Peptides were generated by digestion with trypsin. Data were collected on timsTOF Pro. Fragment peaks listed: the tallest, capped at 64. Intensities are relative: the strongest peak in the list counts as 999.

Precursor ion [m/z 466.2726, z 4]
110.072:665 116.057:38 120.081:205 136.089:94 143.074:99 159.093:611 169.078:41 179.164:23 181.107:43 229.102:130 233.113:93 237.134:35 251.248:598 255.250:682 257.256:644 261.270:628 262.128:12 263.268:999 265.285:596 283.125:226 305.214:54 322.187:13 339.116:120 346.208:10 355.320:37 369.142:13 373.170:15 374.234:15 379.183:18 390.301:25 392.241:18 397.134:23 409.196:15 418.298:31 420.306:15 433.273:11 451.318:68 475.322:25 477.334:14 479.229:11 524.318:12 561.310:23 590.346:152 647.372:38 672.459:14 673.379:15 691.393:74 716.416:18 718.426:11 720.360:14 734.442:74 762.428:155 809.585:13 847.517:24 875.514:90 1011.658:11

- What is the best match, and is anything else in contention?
  (tmtpro)-LGDTALHAAAWK(tmtpro)
P(correct): 0.99

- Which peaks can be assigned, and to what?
  * 451.318 = y1
* 418.298 = b1
* 475.322 = b2
* 590.346 = b3
* 691.393 = b4
* 762.428 = b5
* 875.514 = b6
* 346.208 = y3-NH3^2
* 673.379 = b4-H2O
* 390.301 = a1
* 847.517 = a6
* 322.187 = ALH internal
* 110.072 = immonium H
* 159.093 = immonium W
* 305.214 = tag ion

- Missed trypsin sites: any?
  No.